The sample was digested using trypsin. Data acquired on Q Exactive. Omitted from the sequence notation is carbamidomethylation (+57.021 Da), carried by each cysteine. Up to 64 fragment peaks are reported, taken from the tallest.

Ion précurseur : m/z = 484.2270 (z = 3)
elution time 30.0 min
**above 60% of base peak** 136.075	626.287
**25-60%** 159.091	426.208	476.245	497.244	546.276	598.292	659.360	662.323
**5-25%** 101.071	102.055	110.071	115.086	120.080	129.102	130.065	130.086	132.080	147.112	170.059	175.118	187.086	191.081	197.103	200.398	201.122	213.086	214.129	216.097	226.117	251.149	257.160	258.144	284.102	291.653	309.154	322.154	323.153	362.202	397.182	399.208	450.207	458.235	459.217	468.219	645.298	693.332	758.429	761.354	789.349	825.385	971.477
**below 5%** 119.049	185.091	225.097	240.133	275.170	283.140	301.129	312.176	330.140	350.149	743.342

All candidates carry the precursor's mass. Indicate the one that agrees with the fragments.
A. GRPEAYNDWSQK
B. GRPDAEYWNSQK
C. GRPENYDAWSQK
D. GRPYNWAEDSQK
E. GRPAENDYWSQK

B; GRPDAEYWNSQK.

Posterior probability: 0.99
Interpreted peaks: {"imm Y": 136.075, "b_6": 626.287, "imm W": 159.091, "b_4": 426.208, "b_5": 497.244, "a_6": 598.292, "y_4": 476.245, "y_5": 662.323, "y_3": 362.202, "imm E": 102.055, "a_7": 761.354, "b_7": 789.349, "b_2-NH3": 197.103, "y_1-H2O": 129.102, "y_4-NH3": 459.217, "y_2-NH3": 258.144, "y_1": 147.112, "b_2": 214.129, "y_6": 825.385, "imm Q": 101.071, "int SQ": 216.097, "y_1-NH3": 130.086, "y_5-NH3²⁺": 323.153, "y_5-NH3": 645.298, "int YW-CO": 322.154, "int PD": 213.086, "y_4-H2O": 458.235, "y_2-H2O": 257.160, "int NSQ": 330.140, "int WN": 301.129, "y_2": 275.170, "int PD-CO": 185.091, "int YW": 350.149}